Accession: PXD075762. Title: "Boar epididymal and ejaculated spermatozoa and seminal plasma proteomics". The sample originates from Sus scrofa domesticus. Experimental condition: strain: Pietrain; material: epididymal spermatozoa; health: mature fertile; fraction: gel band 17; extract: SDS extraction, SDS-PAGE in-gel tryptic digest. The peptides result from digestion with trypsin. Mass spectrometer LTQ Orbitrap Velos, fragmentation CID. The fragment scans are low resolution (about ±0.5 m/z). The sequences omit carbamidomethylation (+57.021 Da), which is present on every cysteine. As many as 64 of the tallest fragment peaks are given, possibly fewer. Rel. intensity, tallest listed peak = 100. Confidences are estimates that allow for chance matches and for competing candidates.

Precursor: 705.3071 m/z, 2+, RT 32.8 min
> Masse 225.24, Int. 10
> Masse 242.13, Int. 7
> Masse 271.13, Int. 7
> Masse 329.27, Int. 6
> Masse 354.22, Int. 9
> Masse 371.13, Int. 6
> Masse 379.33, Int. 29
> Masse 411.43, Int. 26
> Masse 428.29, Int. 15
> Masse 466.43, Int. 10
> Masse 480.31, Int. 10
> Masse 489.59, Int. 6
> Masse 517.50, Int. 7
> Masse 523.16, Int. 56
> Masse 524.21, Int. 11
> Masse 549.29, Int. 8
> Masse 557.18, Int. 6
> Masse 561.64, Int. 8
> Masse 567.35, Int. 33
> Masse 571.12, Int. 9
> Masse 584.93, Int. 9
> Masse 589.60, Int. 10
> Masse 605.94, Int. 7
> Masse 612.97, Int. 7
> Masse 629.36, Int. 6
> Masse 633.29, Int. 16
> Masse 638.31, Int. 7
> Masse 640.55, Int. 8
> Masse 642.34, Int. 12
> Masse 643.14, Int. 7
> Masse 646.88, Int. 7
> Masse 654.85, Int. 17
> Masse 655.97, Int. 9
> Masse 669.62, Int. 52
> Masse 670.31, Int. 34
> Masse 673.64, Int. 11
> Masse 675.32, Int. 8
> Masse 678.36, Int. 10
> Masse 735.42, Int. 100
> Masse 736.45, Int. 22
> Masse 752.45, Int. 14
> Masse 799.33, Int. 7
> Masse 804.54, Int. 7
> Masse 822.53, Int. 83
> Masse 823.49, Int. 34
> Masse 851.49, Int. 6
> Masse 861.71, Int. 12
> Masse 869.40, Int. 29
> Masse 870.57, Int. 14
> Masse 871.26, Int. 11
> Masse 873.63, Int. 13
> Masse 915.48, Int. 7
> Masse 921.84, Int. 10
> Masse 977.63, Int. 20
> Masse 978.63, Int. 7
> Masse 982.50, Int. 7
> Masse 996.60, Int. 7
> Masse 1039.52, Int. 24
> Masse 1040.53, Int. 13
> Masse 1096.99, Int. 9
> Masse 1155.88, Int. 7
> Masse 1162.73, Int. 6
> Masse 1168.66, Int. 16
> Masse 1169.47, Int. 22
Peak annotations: b2-NH3 (225.24), b2 (242.13), b3-NH3 (354.22), b3 (371.13), y3 (379.33), b4 (428.29), y4 (466.43), y5 (523.16), y5 13C (524.21), y11(2+) (584.93), y6 (638.31), b6 (675.32), y7 (735.42), y7 13C (736.45), y8-H2O (804.54), y8 (822.53), y8 13C (823.49), b8-H2O (869.40), b8-H2O 13C (870.57), y9 (982.50), y10 (1039.52), y10 13C (1040.53), y11 (1168.66)
Sequence: QLEGCSPDGSGFR 0.99
Formula: C57H88N18O22S; Calculated mass: 1408.6041 Da; Precursor error: -3.2 ppm; Cleavages seen: 9 of 12; From protein: Heat shock protein beta-9 (A0A4X1U196); Residues: 84-96; Protein's organism: Sus scrofa; Residues whose order the peaks leave open: Q1-L2, G11-R13